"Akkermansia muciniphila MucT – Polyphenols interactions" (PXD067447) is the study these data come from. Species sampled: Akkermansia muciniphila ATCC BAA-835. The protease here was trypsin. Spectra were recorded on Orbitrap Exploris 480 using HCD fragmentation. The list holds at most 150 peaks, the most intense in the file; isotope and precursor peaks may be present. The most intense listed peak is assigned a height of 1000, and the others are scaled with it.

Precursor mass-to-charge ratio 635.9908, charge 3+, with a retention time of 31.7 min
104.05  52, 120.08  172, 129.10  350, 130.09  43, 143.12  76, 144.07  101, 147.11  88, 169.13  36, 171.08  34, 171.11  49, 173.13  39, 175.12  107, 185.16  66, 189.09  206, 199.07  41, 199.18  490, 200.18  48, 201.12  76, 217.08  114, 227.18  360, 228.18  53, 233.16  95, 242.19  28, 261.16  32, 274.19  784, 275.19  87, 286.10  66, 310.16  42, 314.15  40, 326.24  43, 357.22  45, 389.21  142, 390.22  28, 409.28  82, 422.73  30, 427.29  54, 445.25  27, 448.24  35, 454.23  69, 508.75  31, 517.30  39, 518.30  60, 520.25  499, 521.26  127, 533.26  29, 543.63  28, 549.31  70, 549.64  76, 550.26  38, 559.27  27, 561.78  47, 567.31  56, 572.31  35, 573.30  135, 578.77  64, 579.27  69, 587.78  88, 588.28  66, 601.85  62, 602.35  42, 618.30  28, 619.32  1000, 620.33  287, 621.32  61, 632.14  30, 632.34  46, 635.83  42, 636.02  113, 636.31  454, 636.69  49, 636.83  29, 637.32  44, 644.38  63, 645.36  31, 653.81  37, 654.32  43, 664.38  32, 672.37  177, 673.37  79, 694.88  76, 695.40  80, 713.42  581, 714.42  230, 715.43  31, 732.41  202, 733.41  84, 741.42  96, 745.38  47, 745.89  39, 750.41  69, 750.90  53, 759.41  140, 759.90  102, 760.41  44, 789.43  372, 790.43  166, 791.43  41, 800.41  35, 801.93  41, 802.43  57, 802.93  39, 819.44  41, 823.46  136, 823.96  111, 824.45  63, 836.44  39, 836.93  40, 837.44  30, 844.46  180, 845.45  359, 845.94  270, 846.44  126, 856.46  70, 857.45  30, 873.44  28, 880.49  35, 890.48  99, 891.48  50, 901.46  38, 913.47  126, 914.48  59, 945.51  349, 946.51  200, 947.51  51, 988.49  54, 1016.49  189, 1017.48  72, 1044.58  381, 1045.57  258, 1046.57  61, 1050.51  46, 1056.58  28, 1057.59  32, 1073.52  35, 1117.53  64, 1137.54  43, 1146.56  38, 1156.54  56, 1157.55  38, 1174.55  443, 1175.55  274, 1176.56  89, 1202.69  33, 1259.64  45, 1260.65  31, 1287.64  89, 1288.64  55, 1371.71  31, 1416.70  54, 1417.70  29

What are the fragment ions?
y1 +R (175.12), y2 +V (274.19), y3 +D (389.21), y4 +M (520.25), y5 +V (619.32), y5²⁺ (310.16), y6 +I (732.41), y7 +G (789.43), y8 +T (890.48), y10 +GC (1050.51), y11 +S (1137.54), y14²⁺ +RVP (745.38), y15²⁺ +L (801.93), y16²⁺ +S (845.45), b2 +DT (217.08), b5 +SLR (573.30), b6 +V (672.37), b8 +PS (856.46), b9 +G (913.47), b10 +C (1016.49), b10²⁺ (508.75), b11 +T (1117.53), b11²⁺ (559.27), b12 +G (1174.55), b12²⁺ (587.78), b13 +I (1287.64), y16-H2O²⁺ (836.44), b2-H2O (199.07), b3-H2O (286.10), b9-H2O²⁺ (448.24), b11-H2O²⁺ (550.26), b12-H2O (1156.54), b12-H2O²⁺ (578.77), b12-NH3²⁺ (579.27), a2 (189.09), a10 (988.49), a12 (1146.56), a13 (1259.64), internal GI-CO (143.12), internal GI (171.11), internal SL-CO (173.13), internal SL (201.12), Imm-M (104.05), y3 M+1 (390.22), y4 M+1 (521.26), b12²⁺ M+1 (588.28), y5 M+1 (620.33), b6 M+1 (673.37), y6 M+1 (733.41), y14²⁺ M+1 (745.89), y7 M+1 (790.43), y7 M+2 (791.43), y16²⁺ M+1 (845.94), y16²⁺ M+2 (846.44), b8 M+1 (857.45), y8 M+1 (891.48), b9 M+1 (914.48), b12-H2O M+1 (1157.55), b12 M+1 (1175.55), b12 M+2 (1176.56), a13 M+1 (1260.65), b13 M+1 (1288.64)

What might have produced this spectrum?
DTSLRVPSGCTGIVMDVR
Confidence: very high, 99%
Likely co-fragmented peptide: LIVTMPVEQLK, charge 2, m/z 635.88; its peaks: y1 (147.11), b2 (227.18), b3 (326.24), b4 (427.29), y4 (517.30), y6 (713.42), y7 (844.46), y8 (945.51), y9 (1044.58)